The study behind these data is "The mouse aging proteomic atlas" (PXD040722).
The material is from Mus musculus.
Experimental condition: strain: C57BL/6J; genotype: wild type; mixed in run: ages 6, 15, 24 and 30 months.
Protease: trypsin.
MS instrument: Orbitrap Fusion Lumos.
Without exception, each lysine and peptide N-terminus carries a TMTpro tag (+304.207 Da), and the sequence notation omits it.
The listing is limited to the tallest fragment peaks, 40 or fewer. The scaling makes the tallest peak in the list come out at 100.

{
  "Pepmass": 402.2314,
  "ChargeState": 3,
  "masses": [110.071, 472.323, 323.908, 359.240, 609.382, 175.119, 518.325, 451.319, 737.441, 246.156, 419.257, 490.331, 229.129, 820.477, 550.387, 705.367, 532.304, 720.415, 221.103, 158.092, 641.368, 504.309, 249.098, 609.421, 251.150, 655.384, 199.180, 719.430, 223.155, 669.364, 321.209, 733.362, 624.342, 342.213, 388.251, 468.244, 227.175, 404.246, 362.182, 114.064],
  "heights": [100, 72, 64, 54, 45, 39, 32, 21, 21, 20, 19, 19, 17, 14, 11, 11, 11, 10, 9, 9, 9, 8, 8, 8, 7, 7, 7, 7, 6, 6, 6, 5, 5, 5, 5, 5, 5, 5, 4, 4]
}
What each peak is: y1 at 175.12 | y2 at 246.16 | y3 at 359.24 | y4 at 472.32 | y5 at 609.38 | y6 at 737.44 | b1 at 468.24 | b3 at 733.36 | y1-NH3 at 158.09 | y2-NH3 at 229.13 | y3-NH3 at 342.21 | y6-NH3 at 720.42 | a3 at 705.37 | internal-LI-CO at 199.18 | internal-HL-CO at 223.16 | internal-LI at 227.18 | internal-HL at 251.15 | H immonium at 110.07
Candidates:
  M[+31.9898]QHLIAR (0.90)
Modifications: dioxidation on M1; Theoretical neutral mass: 1203.6719 Da; Precursor error: +0.4 ppm; Observed mass: 1203.672 Da; Order taken from the database: none